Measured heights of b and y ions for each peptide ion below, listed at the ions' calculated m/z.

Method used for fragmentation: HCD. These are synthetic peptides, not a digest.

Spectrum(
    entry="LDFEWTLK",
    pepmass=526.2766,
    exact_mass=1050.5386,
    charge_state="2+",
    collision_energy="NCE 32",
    peak_mz=[823.435, 938.462, 229.118, 547.324, 676.366, 361.245, 260.197, 147.113, 412.221, 376.187, 505.229, 792.356],
    h=[100, 94, 55, 46, 32, 29, 18, 17, 5, 4, 2, 2],
    ion=["y6", "y7", "b2", "y4", "y5", "y3", "y2", "y1", "y6++", "b3", "b4", "b6"]
)

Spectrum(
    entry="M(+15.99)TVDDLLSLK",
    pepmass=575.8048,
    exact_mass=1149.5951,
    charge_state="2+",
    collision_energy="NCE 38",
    peak_mz=[347.229, 803.451, 147.113, 902.519, 460.313, 249.090, 688.424, 260.197, 573.397, 1003.567, 348.159, 578.213, 463.186, 691.297],
    h=[100, 99, 52, 49, 42, 41, 37, 35, 34, 12, 10, 5, 2, 2],
    ion=["y3", "y7", "y1", "y8", "y4", "b2", "y6", "y2", "y5", "y9", "b3", "b5", "b4", "b6"]
)

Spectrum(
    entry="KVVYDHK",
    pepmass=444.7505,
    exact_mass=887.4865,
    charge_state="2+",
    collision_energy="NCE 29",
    peak_mz=[661.330, 284.172, 760.399, 147.113, 562.262, 742.388, 605.329, 228.171, 399.199, 327.239, 380.703],
    h=[100, 82, 75, 32, 32, 32, 27, 18, 14, 9, 2],
    ion=["y5", "y2", "y6", "y1", "y4", "b6", "b5", "b2", "y3", "b3", "y6++"]
)

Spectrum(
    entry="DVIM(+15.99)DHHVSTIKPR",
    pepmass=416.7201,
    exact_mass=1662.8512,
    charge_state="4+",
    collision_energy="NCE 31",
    peak_mz=[483.926, 701.430, 668.843, 537.812, 272.172, 400.267, 595.325, 175.119, 469.283, 446.231, 800.499, 513.351, 614.398, 215.103, 358.877, 937.558, 351.219, 313.191, 400.753, 307.703, 397.219],
    h=[100, 90, 84, 78, 55, 53, 51, 47, 44, 39, 36, 35, 32, 29, 23, 21, 20, 10, 10, 8, 7],
    ion=["y12+++", "y6", "y11++", "y9++", "y2", "y3", "y10++", "y1", "y8++", "y11+++", "y7", "y4", "y5", "b2", "y9+++", "y8", "y6++", "y8+++", "y7++", "y5++", "y10+++"]
)

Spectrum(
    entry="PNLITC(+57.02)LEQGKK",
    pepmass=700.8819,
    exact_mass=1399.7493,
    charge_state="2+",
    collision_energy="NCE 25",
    peak_mz=[963.493, 325.187, 212.103, 1076.577, 438.271, 1189.661, 652.356, 862.445, 147.113, 460.288, 595.334, 332.229, 589.330, 702.414, 1254.651, 941.476, 539.319, 1303.704, 699.349, 1069.535, 812.433, 1126.556, 482.250, 538.792],
    h=[100, 82, 51, 46, 33, 27, 24, 24, 13, 13, 13, 9, 9, 9, 8, 7, 6, 6, 4, 4, 3, 3, 2, 2],
    ion=["y8", "b3", "b2", "y9", "b4", "y10", "y11++", "y7", "y1", "y4", "y10++", "y3", "y5", "y6", "b11", "b8", "b5", "y11", "b6", "b9", "b7", "b10", "y8++", "y9++"]
)

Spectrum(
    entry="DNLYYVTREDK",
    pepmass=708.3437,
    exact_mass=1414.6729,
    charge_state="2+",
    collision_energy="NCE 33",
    peak_mz=[230.077, 910.463, 343.161, 1073.526, 747.400, 648.331, 537.267, 147.113, 593.809, 262.140, 506.225, 547.283, 455.735, 650.830, 1186.610, 1154.548, 1269.575, 669.288, 1025.505],
    h=[100, 54, 43, 34, 27, 17, 9, 7, 7, 6, 6, 5, 4, 4, 4, 2, 2, 1, 1],
    ion=["b2", "y7", "b3", "y8", "y6", "y5", "y8++", "y1", "y9++", "y2", "b4", "y4", "y7++", "y10++", "y9", "b9", "b10", "b5", "b8"]
)